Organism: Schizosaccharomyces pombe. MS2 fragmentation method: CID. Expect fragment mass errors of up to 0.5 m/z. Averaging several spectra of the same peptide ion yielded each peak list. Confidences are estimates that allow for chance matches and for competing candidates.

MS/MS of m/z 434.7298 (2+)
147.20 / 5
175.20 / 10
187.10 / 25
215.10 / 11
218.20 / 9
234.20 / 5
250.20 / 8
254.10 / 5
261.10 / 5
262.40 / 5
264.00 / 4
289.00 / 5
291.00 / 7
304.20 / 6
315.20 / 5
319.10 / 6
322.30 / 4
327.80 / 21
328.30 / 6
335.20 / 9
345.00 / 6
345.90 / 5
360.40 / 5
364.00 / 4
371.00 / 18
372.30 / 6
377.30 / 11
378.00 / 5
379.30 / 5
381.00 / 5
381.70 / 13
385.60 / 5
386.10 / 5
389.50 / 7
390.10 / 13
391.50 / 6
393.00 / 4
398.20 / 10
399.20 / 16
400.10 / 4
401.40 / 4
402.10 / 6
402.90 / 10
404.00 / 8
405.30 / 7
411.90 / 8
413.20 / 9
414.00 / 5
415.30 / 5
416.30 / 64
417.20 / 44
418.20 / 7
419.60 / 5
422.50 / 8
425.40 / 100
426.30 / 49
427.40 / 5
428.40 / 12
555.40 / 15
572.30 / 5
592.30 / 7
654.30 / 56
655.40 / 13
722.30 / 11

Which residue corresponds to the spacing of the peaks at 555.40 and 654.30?
Peak-to-peak difference 98.90; matches valine (V), residue mass 99.07.

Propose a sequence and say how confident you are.
DVVEHAAK, 99%

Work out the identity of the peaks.
y_1 147.20
a_2 187.10
b_2 215.10
y_2 218.20
y_6(2+) 327.80
y_7(2+) 377.30
parent-H2O(2+) 425.40
y_5 555.40
y_6 654.30
y_6 13C 655.40
b_7 722.30

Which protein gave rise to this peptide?
Uncharacterized protein C30D11.11 (SPAC30D11.11, Q09910), residues 155 to 162.